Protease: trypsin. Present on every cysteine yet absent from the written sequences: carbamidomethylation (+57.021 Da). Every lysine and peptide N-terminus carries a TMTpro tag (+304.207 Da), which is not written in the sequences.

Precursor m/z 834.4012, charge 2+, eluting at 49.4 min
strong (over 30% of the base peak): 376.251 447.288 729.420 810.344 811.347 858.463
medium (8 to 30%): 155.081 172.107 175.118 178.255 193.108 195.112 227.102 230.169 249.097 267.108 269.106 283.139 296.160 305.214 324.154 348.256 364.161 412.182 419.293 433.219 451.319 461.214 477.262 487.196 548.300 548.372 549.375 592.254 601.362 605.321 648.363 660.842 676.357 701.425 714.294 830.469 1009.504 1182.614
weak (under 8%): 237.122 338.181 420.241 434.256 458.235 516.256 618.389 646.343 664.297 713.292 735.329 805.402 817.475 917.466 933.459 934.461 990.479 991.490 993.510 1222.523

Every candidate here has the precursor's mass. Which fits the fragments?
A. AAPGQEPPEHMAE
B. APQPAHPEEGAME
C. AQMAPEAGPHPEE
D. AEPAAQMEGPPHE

Answer: A, AAPGQEPPEHMAE.

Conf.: 0.99
Explained peaks:
447.29  b2
858.46  b6
376.25  b1
729.42  b5
810.34  y7
324.15  internal-EPP
305.21  intact tag
283.14  internal-PGQ
412.18  internal-PGQE
348.26  a1
830.47  a6
461.21  internal-PPEH
419.29  a2
601.36  b4
487.20  y4
701.43  a5
364.16  internal-PEH
592.25  internal-PPEHM
713.29  y6